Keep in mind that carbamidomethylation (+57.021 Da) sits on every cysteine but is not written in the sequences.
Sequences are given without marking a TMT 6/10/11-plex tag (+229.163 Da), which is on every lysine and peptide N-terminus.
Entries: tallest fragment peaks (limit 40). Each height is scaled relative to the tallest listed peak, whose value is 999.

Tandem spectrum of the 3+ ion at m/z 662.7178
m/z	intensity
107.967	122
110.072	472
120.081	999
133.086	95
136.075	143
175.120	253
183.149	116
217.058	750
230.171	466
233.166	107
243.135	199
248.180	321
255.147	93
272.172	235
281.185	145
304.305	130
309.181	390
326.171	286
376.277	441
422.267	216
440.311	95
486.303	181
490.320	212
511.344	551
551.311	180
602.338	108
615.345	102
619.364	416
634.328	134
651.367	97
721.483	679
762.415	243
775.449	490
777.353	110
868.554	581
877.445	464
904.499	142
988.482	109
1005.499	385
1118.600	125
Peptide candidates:
  PIAPIFIQDFETLPR (99%)
Mods: only the fixed ones
Chemical formula: C92[13C]4H149N20[15N]O24
Calculated mass: 1985.1189 Da
Precursor error: +6.4 ppm
Measured neutral mass: 1985.132 Da
Assignments:
* 120.081 = imm F
* 721.483 = b5
* 868.554 = b6
* 511.344 = b3
* 230.171 = whole tag
* 877.445 = y7
* 1005.499 = y8
* 175.120 = y1
* 762.415 = y6
* 272.172 = y2
* 486.303 = y4
* 1118.600 = y9
* 988.482 = y8-NH3
* 615.345 = y5
* 440.311 = b2
* 255.147 = y2-NH3

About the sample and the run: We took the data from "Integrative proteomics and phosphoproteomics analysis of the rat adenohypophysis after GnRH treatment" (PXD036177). Species of origin: Rattus norvegicus. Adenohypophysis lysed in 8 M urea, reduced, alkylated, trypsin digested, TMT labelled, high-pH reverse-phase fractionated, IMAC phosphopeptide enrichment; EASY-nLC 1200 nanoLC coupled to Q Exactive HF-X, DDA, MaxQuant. The sample: material: adenohypophysis; multiplexed conditions: negative control and GnRH (gonadorelin) treated. Digest: trypsin. Fragmentation method: HCD.